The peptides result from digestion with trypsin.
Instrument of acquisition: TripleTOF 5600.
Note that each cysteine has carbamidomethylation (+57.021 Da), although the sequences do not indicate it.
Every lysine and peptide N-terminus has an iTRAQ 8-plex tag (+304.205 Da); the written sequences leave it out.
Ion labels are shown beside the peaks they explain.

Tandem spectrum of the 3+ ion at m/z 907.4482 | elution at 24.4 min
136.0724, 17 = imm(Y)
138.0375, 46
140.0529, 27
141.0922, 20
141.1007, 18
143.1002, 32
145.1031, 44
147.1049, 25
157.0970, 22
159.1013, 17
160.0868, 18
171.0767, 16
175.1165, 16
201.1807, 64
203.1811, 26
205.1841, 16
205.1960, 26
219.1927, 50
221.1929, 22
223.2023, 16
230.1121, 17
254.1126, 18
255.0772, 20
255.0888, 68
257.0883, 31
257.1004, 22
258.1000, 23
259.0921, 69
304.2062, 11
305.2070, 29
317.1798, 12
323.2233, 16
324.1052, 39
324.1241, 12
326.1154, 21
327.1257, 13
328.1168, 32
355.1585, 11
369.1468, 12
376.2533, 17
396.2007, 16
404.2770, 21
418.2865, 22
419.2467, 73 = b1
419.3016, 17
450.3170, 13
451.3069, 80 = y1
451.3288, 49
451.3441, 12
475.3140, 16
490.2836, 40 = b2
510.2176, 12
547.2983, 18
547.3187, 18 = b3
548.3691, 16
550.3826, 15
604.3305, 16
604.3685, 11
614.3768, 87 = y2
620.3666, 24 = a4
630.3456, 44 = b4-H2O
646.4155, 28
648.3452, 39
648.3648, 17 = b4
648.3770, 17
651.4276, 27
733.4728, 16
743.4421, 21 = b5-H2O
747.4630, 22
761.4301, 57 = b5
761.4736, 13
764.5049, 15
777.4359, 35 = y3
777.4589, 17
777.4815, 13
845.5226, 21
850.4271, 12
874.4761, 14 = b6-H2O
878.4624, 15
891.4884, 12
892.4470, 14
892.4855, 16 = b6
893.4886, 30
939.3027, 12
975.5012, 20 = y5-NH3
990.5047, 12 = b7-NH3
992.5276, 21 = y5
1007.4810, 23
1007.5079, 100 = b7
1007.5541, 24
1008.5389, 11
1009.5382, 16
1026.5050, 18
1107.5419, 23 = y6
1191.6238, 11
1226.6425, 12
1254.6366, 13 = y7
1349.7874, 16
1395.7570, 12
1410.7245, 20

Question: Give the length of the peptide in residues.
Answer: 19 residues long.

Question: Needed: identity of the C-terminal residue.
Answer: Lysine [K].

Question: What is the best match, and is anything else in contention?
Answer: NAGTIMDPSSTSFDNTYYK
Match confidence: almost certain

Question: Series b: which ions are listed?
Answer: b1, b2, b3, b4, b5, b6 and b7.

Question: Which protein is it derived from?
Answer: Peroxidase (Ahy_Scaffold1g107154, A0A444WUN0), residues 235 to 253.

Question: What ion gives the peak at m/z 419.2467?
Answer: The annotation at m/z 419.2467 is b1, which stands for the first residue (N), charge 1+.